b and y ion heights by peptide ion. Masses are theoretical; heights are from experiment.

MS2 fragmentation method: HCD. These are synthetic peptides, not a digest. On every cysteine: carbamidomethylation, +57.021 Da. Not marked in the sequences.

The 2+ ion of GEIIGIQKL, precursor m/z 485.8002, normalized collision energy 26
132.102;4 <y1>
187.071;32 <b2>
260.197;17 <y2>
300.155;60 <b3>
336.226;4 <y6++>
388.255;10 <y3>
392.768;10 <y7++>
413.239;8 <b4>
470.261;5 <b5>
501.340;7 <y4>
558.361;100 <y5>
583.345;4 <b6>
671.445;72 <y6>
711.404;3 <b7>
784.529;28 <y7>
839.499;1 <b8>

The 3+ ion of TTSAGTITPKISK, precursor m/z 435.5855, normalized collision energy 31
147.113;16 <y1>
203.103;36 <b2>
234.145;23 <y2>
286.692;12 <y5++>
337.216;6 <y6++>
347.229;18 <y3>
393.758;3 <y7++>
444.282;10 <y8++>
472.792;27 <y9++>
475.324;10 <y4>
508.311;12 <y10++>
551.827;13 <y11++>
572.377;100 <y5>
602.351;2 <y12++>
673.424;75 <y6>
786.508;34 <y7>
887.556;11 <y8>
944.578;29 <y9>
1015.615;3 <y10>

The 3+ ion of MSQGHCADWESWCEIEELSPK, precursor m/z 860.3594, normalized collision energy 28
147.113;15 <y1>
244.166;58 <y2>
331.198;81 <y3>
444.282;16 <y4>
537.200;11 <b9++>
541.219;5 <b5>
552.766;24 <y9++>
573.324;26 <y5>
601.721;13 <b10++>
645.237;6 <b11++>
645.805;5 <y10++>
689.321;70 <y11++>
701.249;6 <b6>
702.367;52 <y6>
772.286;5 <b7>
815.451;57 <y7>
818.292;5 <b13++>
882.814;16 <b14++>
887.313;46 <b8>
944.494;81 <y8>
1073.393;29 <b9>
1104.524;100 <y9>
1202.435;41 <b10>
1289.467;27 <b11>
1290.604;24 <y10>
1377.635;46 <y11>
1475.547;5 <b12>